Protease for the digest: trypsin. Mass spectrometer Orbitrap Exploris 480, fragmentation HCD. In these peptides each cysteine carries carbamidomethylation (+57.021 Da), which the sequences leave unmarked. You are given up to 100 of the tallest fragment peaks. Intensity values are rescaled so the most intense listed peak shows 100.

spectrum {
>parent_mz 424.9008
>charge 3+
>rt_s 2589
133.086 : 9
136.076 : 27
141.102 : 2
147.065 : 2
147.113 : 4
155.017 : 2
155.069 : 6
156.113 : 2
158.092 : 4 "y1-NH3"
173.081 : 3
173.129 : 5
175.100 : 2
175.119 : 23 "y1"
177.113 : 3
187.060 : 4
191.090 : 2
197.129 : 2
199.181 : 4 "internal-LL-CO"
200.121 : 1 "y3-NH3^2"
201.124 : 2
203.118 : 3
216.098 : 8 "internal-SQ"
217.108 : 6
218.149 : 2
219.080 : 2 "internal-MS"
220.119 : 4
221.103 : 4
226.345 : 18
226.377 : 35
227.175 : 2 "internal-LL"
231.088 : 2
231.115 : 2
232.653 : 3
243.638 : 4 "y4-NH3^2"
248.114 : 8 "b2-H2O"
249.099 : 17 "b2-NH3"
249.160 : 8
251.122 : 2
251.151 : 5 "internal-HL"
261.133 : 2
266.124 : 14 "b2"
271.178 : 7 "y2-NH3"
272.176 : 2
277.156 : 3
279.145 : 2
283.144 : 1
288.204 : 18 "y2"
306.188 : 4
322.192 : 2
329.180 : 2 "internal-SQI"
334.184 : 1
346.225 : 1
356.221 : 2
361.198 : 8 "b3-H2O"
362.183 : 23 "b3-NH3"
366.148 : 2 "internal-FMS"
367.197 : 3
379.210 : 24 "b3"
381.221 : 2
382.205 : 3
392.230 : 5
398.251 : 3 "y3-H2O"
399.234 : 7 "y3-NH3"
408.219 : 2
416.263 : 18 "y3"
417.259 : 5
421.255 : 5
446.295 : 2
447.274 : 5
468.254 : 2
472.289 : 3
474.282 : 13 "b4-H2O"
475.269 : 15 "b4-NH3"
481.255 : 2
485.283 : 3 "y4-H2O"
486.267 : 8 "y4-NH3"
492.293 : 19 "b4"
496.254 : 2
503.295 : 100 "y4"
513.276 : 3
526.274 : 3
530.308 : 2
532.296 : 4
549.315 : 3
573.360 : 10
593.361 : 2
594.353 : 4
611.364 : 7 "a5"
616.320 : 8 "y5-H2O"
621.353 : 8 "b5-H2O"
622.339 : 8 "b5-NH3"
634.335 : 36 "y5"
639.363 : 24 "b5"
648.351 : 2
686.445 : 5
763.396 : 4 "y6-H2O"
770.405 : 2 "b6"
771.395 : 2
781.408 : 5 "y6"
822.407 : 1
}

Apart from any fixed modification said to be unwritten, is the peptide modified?
None to report.

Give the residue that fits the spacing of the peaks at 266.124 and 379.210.
For a gap of 113.086, the match is leucine or isoleucine (L/I), with residue mass 113.084.

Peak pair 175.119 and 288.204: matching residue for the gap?
The peaks are 113.085 apart, matching leucine or isoleucine (L/I) with residue mass 113.084.

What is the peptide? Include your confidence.
QHLLFMSQIR (0.99)

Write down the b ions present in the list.
b2, b3, b4, b5 and b6.

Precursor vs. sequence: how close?
m/z (calc) = 424.9009; error = -0.2 ppm.

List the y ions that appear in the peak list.
y1, y2, y3, y4, y5 and y6.